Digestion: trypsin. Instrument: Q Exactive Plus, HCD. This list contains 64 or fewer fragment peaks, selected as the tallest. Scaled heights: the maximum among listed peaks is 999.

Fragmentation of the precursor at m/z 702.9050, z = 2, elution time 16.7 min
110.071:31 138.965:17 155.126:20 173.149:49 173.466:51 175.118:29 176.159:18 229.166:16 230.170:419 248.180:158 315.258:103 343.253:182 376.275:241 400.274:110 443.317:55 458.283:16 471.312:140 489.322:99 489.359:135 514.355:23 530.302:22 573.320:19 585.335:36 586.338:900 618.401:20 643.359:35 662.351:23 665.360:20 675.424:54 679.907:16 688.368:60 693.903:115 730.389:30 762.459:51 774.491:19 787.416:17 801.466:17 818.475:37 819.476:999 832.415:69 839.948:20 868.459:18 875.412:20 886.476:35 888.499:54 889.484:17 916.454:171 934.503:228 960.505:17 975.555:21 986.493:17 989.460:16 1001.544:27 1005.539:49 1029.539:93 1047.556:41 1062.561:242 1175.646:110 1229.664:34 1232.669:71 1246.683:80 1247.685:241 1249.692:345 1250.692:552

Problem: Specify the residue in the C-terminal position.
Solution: Lysine [K].

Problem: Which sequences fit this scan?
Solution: [TMT6plex]-LGAN[Deamidated]GSGEIK[TMT6plex] [99%]

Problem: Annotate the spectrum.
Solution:
mz,ion
230.170,tag ion
315.258,a1
343.253,b1
376.275,y1
400.274,b2
443.317,a3
471.312,b3
489.359,y2
586.338,b4
618.401,y3
643.359,b5
675.424,y4
693.903,precursor-H2O++
730.389,b6
762.459,y5
787.416,b7
801.466,y6-H2O
819.476,y6
916.454,b8
934.503,y7
1001.544,a9
1005.539,y8
1029.539,b9
1062.561,y9

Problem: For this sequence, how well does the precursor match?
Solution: The theoretical value, m/z 702.9086, yields a relative error of -5.1 ppm.

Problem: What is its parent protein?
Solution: non-specific serine/threonine protein kinase (CTHT_0035130, G0S6P6, Chaetomium thermophilum), residues 535 to 544.

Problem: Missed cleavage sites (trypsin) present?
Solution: Zero missed sites.